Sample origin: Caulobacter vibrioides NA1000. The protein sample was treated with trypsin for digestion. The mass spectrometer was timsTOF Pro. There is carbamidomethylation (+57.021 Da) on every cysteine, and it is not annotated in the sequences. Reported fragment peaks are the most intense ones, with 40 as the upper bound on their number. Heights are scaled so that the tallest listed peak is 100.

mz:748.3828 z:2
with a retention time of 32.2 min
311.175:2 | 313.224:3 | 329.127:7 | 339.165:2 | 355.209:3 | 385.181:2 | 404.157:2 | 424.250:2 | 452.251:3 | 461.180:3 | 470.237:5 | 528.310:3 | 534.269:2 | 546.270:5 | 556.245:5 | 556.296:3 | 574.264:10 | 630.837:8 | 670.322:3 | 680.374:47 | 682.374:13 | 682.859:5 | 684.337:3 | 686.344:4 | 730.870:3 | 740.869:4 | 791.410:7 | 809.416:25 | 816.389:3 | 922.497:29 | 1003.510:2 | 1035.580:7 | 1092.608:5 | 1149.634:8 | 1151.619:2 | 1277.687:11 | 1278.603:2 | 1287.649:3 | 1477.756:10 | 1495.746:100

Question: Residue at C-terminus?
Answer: Lysine, i.e. K.

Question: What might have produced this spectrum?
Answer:
1. MSQGGLLEPLDHAK	0.99

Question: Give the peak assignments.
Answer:
1495.746: p
680.374: y(6)
922.497: y(8)
809.416: y(7)
1277.687: y(12)
574.264: b(6)
630.837: y(12)-NH3^2
1149.634: y(11)
791.410: y(7)-H2O
1035.580: y(9)
329.127: b(3)-H2O
1092.608: y(10)
470.237: y(4)
546.270: a(6)
682.859: y(13)^2
556.245: b(6)-H2O
816.389: b(8)
670.322: b(7)-NH3
355.209: y(3)
461.180: b(5)
404.157: b(4)
1278.603: b(12)
534.269: int(PLDHA)

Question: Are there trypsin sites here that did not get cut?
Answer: No missed sites.

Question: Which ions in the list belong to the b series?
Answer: b4, b5, b6, b8 and b12.

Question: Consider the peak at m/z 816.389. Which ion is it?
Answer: That peak, m/z 816.389, is b(8): the first 8 residues (MSQGGLLE), charge 1+.

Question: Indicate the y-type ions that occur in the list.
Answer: y3, y4, y6, y7, y8, y9, y10, y11, y12 and y13.